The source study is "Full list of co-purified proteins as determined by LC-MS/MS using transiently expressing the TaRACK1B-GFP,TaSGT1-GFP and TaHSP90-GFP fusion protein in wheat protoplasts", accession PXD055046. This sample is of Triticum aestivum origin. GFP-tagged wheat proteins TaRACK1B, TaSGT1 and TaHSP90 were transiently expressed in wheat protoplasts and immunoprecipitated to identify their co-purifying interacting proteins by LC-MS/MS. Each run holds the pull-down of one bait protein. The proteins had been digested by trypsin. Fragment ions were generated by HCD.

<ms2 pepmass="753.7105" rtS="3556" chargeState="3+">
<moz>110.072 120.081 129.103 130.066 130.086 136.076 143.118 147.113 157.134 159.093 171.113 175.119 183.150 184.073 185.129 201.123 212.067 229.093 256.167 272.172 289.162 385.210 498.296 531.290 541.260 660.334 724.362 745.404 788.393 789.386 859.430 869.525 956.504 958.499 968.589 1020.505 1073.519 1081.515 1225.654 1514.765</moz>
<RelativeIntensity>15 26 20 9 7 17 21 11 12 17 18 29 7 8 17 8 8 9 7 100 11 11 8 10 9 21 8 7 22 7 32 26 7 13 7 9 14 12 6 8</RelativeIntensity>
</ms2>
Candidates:
1. LAAEILM(+15.99)QNWDVAQEELNR | 0.99
Mods: oxidation on M7
Formula: C97H155N27O33S
Neutral mass: 2258.110 Da
Stretches of unproven order: L1-A2, L6-W10, E16-L17
Annotation: 859.430 -> y7 | 175.119 -> y1 | 788.393 -> y6 | 660.334 -> y5 | 159.093 -> W immonium | 185.129 -> b2 | 1073.519 -> y9 | 958.499 -> y8 | 157.134 -> a2 | 385.210 -> b4 | 289.162 -> y2 | 531.290 -> y4 | 498.296 -> b5 | 256.167 -> b3